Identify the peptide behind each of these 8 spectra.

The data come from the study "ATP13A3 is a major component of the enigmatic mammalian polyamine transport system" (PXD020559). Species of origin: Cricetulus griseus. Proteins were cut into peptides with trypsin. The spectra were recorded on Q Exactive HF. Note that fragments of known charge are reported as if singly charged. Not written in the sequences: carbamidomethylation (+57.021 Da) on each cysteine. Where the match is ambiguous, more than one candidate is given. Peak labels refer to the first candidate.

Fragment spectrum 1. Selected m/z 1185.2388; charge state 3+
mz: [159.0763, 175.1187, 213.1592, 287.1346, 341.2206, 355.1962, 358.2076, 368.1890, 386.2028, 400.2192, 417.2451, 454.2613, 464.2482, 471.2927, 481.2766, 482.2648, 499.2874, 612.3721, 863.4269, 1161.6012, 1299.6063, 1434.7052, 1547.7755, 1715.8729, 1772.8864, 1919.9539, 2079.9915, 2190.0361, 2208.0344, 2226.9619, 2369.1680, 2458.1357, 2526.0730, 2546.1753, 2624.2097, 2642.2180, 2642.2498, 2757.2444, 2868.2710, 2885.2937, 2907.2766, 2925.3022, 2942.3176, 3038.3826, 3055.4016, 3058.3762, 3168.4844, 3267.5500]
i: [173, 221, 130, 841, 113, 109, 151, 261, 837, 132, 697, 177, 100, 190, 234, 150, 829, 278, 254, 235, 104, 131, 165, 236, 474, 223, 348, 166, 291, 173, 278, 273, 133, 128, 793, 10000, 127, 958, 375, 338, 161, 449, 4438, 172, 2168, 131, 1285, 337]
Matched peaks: y1 175.1187 | y3 417.2451 | y7 863.4269 | y10 1161.6012 | y14 1547.7755 | y16 1715.8729 | y17 1772.8864 | y18 1919.9539 | y19 2079.9915 | y20 2208.0344 | y22 2458.1357 | y24 2642.2180 | y25 2757.2444 | y26 2885.2937 | y27 2942.3176 | y28 3055.4016 | y29 3168.4844 | y30 3267.5500 | b2 159.0763 | b3 287.1346 | b4 386.2028 | b5 499.2874 | b6 612.3721 | y3-NH3 400.2192 | y20-H2O 2190.0361 | y24-H2O 2624.2097 | y26-NH3 2868.2710 | y27-NH3 2925.3022 | y28-NH3 3038.3826 | b4-H2O 368.1890 | b5-H2O 481.2766 | b5-NH3 482.2648 | a4 358.2076 | a5 471.2927 | VL internal 213.1592
Putative IDs:
  SAQVLIGQDPSSYQCFGPAGTVEAARPFSDLER: 99%
Molecular formula: C154H237N43O52S | Share of listed intensity explained: 94% | Backbone bonds with an ion: 19 of 32 | Measured neutral mass: 3552.695 Da

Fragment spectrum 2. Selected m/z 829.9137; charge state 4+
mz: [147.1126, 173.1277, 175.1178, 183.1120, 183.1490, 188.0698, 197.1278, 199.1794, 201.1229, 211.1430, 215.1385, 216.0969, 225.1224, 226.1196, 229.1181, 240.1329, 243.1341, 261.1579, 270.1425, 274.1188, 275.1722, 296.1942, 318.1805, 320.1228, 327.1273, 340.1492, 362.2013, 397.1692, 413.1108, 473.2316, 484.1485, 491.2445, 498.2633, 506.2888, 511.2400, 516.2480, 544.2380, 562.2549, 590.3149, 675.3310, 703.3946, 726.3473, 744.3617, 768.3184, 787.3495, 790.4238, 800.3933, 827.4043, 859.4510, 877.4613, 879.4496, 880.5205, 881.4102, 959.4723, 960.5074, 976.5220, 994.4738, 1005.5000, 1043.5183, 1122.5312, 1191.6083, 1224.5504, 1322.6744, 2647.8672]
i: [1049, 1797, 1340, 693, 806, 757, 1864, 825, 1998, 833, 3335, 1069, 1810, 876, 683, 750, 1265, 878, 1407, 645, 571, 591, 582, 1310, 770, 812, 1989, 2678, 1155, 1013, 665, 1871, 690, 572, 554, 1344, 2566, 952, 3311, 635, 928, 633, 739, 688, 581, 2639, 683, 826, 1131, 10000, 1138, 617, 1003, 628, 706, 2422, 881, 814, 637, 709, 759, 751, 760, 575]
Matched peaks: y1 147.1126 | y2 275.1722 | y3 362.2013 | y4 491.2445 | y5 590.3149 | y6 703.3946 | y7 790.4238 | y8 877.4613 | y9 976.5220 | y11 1191.6083 | b2 243.1341 | b5 562.2549 | b6 675.3310 | y4-H2O 473.2316 | y8-H2O 859.4510 | b2-H2O 225.1224 | b3-H2O 340.1492 | b4-H2O 397.1692 | b5-H2O 544.2380 | b7-H2O 744.3617 | a2 215.1385 | LS-CO internal 173.1277 | LS-H2O internal 183.1120 | LS internal 201.1229 | NT internal 216.0969 | ID internal 229.1181 | FL internal 261.1579 | LC internal 274.1188 | GFL internal 318.1805 | DGF internal 320.1228
Putative IDs:
  EIDGFLSILCNNLHELQENTVSSLVESQK: 90%
Molecular formula: C142H230N38O51S | Share of listed intensity explained: 65% | Backbone bonds with an ion: 13 of 28 | Protein match: Kinesin-like protein KIF11 (LOC113839111, A0A9J7HDL4) | Measured neutral mass: 3315.626 Da

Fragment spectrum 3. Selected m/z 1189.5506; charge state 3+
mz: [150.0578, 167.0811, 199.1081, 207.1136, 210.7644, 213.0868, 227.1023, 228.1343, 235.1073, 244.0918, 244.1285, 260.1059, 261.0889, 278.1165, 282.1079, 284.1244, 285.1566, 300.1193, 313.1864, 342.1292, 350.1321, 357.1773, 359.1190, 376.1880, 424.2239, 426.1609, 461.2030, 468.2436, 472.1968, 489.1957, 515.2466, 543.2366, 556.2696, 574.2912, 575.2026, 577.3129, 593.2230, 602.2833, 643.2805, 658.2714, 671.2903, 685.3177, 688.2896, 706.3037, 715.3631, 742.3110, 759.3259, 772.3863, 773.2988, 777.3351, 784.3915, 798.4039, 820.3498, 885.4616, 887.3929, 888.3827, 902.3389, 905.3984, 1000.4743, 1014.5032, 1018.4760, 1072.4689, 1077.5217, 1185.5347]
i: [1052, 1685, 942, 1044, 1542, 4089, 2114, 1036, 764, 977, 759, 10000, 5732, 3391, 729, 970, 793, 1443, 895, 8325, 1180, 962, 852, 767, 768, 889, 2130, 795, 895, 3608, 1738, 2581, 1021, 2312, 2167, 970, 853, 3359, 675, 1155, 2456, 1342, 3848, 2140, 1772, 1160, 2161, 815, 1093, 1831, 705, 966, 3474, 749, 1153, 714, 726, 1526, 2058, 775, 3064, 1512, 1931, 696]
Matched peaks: y1 150.0578 | y2 278.1165 | y8 820.3498 | b2 235.1073 | b3 350.1321 | b5 593.2230 | b6 706.3037 | b7 777.3351 | b8 905.3984 | b9 1018.4760 | y2-H2O 260.1059 | y2-NH3 261.0889 | b5-H2O 575.2026 | b6-H2O 688.2896 | b7-H2O 759.3259 | b8-H2O 887.3929 | b9-H2O 1000.4743 | a2 207.1136 | SGV internal 244.1285 | PDS-H2O internal 282.1079 | GVQ internal 285.1566 | PDS internal 300.1193 | QLA internal 313.1864 | PED internal 342.1292 | DQL internal 357.1773 | DDQ internal 359.1190 | DFI internal 376.1880 | PEDF internal 489.1957 | PDSSGV internal 543.2366 | PEDFI internal 602.2833 | PEDFIL internal 715.3631
Putative IDs:
  SFDDQLAQIAAETLPEDFILGLEDDPDSSGVQM: 90%
Molecular formula: C154H236N36O59S | Share of listed intensity explained: 64% | Backbone bonds with an ion: 10 of 32 | Measured neutral mass: 3565.630 Da

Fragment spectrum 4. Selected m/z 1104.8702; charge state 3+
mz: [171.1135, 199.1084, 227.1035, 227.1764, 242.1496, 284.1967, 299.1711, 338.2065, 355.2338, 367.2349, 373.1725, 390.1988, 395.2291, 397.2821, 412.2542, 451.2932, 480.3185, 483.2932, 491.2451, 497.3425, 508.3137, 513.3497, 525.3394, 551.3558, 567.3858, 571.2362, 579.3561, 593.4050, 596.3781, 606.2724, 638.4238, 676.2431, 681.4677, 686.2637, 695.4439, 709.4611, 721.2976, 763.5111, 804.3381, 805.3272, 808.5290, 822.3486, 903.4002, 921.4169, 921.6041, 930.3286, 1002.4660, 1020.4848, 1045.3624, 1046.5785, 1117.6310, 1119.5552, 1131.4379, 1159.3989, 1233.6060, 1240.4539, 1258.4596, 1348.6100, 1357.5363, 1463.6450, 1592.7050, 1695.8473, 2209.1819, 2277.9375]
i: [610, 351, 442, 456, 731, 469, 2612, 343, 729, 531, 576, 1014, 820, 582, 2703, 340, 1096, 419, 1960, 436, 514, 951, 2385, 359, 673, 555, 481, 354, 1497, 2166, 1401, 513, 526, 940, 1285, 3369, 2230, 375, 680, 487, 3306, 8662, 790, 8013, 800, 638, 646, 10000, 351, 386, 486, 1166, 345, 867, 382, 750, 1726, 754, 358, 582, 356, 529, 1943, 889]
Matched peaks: y3 390.1988 | y4 491.2451 | y5 606.2724 | y6 721.2976 | y7 822.3486 | y8 921.4169 | y9 1020.4848 | y10 1119.5552 | y11 1233.6060 | y12 1348.6100 | y13 1463.6450 | y14 1592.7050 | y20 2277.9375 | b2 171.1135 | b3 299.1711 | b4 412.2542 | b5 525.3394 | b6 638.4238 | b7 709.4611 | b8 808.5290 | b9 921.6041 | y3-NH3 373.1725 | y7-H2O 804.3381 | y7-NH3 805.3272 | y8-H2O 903.4002 | y9-H2O 1002.4660 | b4-NH3 395.2291 | b5-NH3 508.3137 | a5 497.3425 | a7 681.4677 | PE-CO internal 199.1084 | PE internal 227.1035 | LI internal 227.1764 | LQ internal 242.1496 | LAV internal 284.1967 | LQL internal 355.2338 | ILAV internal 397.2821 | PETNE internal 571.2362 | PETNED internal 686.2637
Putative IDs:
  GLQLILAVLNPETNEDEDDNVVVTDDTNEK: 99%
Molecular formula: C139H226N36O57 | Share of listed intensity explained: 79% | Backbone bonds with an ion: 21 of 29 | Measured neutral mass: 3311.589 Da

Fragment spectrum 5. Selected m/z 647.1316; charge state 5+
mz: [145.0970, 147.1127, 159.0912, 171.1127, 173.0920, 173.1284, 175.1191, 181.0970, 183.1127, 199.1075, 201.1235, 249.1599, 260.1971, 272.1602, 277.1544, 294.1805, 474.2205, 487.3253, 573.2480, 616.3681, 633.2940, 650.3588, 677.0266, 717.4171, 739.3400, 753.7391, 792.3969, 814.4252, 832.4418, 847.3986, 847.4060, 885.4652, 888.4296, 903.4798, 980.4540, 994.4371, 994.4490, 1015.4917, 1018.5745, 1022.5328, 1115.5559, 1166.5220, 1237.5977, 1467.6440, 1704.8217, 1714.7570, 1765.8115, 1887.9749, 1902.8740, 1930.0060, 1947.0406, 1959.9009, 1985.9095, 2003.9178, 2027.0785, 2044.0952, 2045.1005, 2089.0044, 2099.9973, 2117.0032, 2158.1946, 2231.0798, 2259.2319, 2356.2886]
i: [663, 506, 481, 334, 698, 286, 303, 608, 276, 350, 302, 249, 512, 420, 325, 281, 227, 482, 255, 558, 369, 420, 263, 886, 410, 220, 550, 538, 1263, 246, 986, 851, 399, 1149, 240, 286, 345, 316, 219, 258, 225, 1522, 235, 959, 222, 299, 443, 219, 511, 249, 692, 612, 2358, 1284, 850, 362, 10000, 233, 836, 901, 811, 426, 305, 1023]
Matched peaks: y1 147.1127 | y2 260.1971 | y4 487.3253 | y5 616.3681 | y6 717.4171 | y7 832.4418 | y8 903.4798 | b2 173.0920 | b3 272.1602 | b8 888.4296 | b10 1166.5220 | b11 2+ 633.2940 | b13 1467.6440 | b16 1765.8115 | b17 1902.8740 | b18 2003.9178 | b19 2117.0032 | b20 2+ 1115.5559 | y7-H2O 814.4252 | y8-H2O 885.4652 | b18-H2O 1985.9095 | a2 145.0970 | a19 2089.0044 | AV internal 171.1127
Putative IDs:
  TAVIDHHNYDVSDLGQHTLIVADTENLLK: 99%
Molecular formula: C141H223N39O48 | Share of listed intensity explained: 41% | Backbone bonds with an ion: 18 of 28 | Protein match: Dolichyl-diphosphooligosaccharide--protein glycosyltransferase 48 kDa subunit (Ddost, G3H9T1) | Measured neutral mass: 3230.622 Da

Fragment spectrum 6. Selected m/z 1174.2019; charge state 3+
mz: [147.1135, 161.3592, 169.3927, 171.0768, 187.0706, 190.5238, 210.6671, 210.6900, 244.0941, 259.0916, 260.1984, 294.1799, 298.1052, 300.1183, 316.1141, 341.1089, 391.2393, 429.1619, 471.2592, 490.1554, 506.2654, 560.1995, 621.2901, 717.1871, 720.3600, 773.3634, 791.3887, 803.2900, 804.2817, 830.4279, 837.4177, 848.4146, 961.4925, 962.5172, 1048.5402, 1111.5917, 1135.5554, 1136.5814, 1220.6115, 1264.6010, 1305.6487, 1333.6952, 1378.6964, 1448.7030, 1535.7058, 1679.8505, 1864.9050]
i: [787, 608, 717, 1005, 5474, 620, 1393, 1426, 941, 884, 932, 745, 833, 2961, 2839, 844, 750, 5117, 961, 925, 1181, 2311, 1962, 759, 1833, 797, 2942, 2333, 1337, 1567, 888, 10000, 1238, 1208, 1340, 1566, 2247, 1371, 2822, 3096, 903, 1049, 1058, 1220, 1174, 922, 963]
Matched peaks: y1 147.1135 | y2 260.1984 | y3 391.2393 | y4 506.2654 | y5 621.2901 | y6 720.3600 | y7 791.3887 | y8 848.4146 | y9 961.4925 | y10 1048.5402 | y11 1135.5554 | y12 1264.6010 | y14 1448.7030 | y18 1864.9050 | y23 2+ 1220.6115 | b2 171.0768 | b3 300.1183 | b4 429.1619 | b5 560.1995 | b7 803.2900 | GE internal 187.0706 | NE internal 244.0941 | EE internal 259.0916 | GEE-H2O internal 298.1052 | GEE internal 316.1141 | MNED internal 490.1554
Putative IDs:
  (ac)-AGEEMNEDYPVEIHESLSALESSLGAVDDMLK: 99%
Molecular formula: C149H234N36O58S2 | Share of listed intensity explained: 73% | Backbone bonds with an ion: 20 of 31 | Protein match: Nuclear nucleic acid-binding protein C1D (C1d, G3HEG3) | Measured neutral mass: 3519.584 Da

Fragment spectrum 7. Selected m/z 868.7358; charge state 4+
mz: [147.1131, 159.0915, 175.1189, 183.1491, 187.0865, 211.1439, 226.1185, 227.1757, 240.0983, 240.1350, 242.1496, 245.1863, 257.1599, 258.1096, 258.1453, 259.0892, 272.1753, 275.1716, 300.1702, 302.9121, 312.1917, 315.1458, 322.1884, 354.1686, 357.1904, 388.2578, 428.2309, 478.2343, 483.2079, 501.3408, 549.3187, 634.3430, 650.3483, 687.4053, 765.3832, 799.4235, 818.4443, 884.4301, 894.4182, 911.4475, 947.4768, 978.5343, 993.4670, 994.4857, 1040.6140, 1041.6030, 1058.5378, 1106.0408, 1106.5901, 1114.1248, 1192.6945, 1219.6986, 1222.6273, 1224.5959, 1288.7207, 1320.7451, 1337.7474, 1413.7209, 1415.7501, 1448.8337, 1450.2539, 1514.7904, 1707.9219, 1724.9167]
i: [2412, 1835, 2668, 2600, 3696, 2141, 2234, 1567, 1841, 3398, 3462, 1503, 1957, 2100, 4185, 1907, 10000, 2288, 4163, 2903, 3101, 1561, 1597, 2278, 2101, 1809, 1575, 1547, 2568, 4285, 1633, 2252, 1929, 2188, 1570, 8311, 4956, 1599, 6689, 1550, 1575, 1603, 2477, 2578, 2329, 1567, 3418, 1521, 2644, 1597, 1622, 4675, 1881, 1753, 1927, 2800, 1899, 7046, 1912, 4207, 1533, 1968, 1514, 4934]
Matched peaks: y1 147.1131 | y2 275.1716 | y3 388.2578 | y4 501.3408 | y6 687.4053 | y7 818.4443 | y8 947.4768 | y12 1413.7209 | y13 1514.7904 | y15 1724.9167 | b2 300.1702 | b3 357.1904 | b4 428.2309 | y2-H2O 257.1599 | y2-NH3 258.1453 | y15-NH3 1707.9219 | y23-H2O 2+ 1320.7451 | a2 272.1753 | GAL internal 242.1496 | PLT internal 312.1917 | WGA internal 315.1458 | imm(W) 159.0915
Putative IDs:
  LWGALCLQRPPLITKPLTPLQQEMADLLQK: 90%
Molecular formula: C158H263N41O42S2 | Share of listed intensity explained: 41% | Backbone bonds with an ion: 13 of 29 | Protein match: Large ribosomal subunit protein mL46 (Mrpl46, A0A9J7JLB9) | Measured neutral mass: 3470.914 Da

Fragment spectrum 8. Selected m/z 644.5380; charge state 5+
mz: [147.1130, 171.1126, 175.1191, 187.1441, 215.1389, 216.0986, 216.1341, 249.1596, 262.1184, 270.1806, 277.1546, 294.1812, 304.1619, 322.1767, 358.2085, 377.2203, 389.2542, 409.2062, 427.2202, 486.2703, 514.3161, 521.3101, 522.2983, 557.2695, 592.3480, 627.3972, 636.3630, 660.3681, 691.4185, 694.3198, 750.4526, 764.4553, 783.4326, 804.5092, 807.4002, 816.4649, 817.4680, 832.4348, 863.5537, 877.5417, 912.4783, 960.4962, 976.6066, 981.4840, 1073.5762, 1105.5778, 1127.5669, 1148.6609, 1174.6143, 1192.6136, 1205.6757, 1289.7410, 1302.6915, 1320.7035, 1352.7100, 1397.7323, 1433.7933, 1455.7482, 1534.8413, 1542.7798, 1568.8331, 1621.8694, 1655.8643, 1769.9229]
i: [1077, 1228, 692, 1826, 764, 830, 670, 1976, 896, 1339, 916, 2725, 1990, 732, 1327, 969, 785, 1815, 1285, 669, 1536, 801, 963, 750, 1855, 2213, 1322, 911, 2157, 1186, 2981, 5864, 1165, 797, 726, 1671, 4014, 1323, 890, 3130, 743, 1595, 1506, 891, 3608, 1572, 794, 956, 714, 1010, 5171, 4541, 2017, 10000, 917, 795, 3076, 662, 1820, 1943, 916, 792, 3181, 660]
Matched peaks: y1 147.1130 | y3 358.2085 | y4 514.3161 | y5 627.3972 | y6 764.4553 | y7 877.5417 | y8 976.6066 | y10 1148.6609 | y11 1205.6757 | y12 2+ 660.3681 | b2 171.1126 | b3 270.1806 | b14 1397.7323 | y12-NH3 1302.6915 | y23-NH3 2+ 1192.6136
Putative IDs:
  IGVFNTSVGSHLGQNSSTLNGGDVIHLRPNK: 90%
Molecular formula: C138H224N44O45 | Share of listed intensity explained: 27% | Backbone bonds with an ion: 13 of 30 | Measured neutral mass: 3217.654 Da